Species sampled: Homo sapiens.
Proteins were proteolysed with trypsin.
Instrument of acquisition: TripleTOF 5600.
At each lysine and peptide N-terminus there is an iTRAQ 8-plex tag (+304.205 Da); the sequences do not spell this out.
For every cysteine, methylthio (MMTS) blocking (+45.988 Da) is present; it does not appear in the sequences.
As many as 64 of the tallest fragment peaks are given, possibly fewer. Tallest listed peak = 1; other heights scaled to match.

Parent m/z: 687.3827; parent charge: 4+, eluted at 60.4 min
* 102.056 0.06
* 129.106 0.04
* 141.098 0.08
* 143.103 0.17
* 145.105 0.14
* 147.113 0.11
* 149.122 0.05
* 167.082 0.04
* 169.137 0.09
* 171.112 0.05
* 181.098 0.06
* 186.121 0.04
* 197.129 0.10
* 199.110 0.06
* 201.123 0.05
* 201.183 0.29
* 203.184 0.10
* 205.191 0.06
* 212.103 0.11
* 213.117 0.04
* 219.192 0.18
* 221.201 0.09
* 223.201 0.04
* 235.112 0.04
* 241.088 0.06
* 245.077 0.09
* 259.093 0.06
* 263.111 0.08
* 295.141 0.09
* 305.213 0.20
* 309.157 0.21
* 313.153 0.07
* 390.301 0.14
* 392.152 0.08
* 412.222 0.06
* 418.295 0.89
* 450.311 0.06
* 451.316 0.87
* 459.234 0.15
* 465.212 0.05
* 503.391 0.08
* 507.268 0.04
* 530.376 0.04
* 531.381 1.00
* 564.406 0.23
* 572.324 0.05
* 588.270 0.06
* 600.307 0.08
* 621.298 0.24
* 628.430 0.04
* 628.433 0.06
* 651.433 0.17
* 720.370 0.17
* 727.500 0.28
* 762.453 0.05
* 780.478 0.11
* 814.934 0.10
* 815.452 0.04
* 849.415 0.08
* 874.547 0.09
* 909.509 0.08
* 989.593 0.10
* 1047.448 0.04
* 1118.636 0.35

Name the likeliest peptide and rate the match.
ILPVFDEPPNPTNVEESLK
ID confidence: very high
Close rivals: none

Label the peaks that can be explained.
451.316 y1, 564.406 y2, 651.433 y3, 780.478 y4, 909.509 y5, 814.934 y12^2, 418.295 b1, 531.381 b2, 628.433 b3, 727.500 b4, 989.593 b6, 1118.636 b7, 390.301 a1, 503.391 a2, 197.129 internal-PV, 201.123 internal-SL, 212.103 internal-PN, 245.077 internal-DE, 259.093 internal-EE, 309.157 internal-PPN, 621.298 internal-PPNPTN, 102.056 imm. E, 305.213 cleaved tag

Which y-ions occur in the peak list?
y1, y2, y3, y4, y5 and y12.

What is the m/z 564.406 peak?
The signal at m/z 564.406 is annotated y2: the last 2 residues (LK), charge 1+.

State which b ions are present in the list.
b1, b2, b3, b4, b6 and b7.

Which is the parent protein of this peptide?
Tropomodulin-3 (TMOD3, Q9NYL9), residues 173 to 191.